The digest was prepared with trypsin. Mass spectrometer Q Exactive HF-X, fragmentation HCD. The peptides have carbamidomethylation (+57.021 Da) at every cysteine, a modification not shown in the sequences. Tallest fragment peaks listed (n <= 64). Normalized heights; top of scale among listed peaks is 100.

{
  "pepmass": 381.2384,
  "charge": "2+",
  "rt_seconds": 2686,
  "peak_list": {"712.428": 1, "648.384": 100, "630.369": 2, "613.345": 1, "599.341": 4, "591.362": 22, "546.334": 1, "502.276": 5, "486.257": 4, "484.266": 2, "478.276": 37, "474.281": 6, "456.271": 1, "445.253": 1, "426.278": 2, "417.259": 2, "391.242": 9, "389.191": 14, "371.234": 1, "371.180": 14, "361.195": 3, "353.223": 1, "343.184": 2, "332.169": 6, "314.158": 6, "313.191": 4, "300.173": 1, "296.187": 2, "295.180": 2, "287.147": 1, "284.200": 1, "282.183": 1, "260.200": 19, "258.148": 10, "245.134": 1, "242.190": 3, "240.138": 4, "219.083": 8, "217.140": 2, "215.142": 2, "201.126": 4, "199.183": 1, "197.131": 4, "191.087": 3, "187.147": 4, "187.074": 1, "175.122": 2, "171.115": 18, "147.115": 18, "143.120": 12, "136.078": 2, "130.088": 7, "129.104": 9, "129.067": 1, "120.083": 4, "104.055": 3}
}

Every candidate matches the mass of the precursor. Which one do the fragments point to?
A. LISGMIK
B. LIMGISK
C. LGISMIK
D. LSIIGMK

The answer is C. Matches among the b and y ions: 6 for A, 2 for B, 10 for C and 3 for D.

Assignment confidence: very strong, 99%
Peak annotations: {"104.055": "imm. M", "129.104": "y1-H2O", "130.088": "y1-NH3", "143.120": "a2", "147.115": "y1", "171.115": "b2", "191.087": "int(SM-CO)", "201.126": "int(IS)", "217.140": "int(MI-CO)", "219.083": "int(SM)", "240.138": "int(GIS-H2O)", "242.190": "y2-H2O", "245.134": "int(MI)", "258.148": "int(GIS)", "260.200": "y2", "284.200": "b3", "296.187": "y5²⁺", "314.158": "int(ISM-H2O)", "332.169": "int(ISM)", "353.223": "b4-H2O", "371.234": "b4", "389.191": "int(GISM)", "391.242": "y3", "445.253": "int(ISMI)", "474.281": "a5", "478.276": "y4", "484.266": "b5-H2O", "502.276": "b5", "591.362": "y5", "630.369": "y6-H2O", "648.384": "y6"}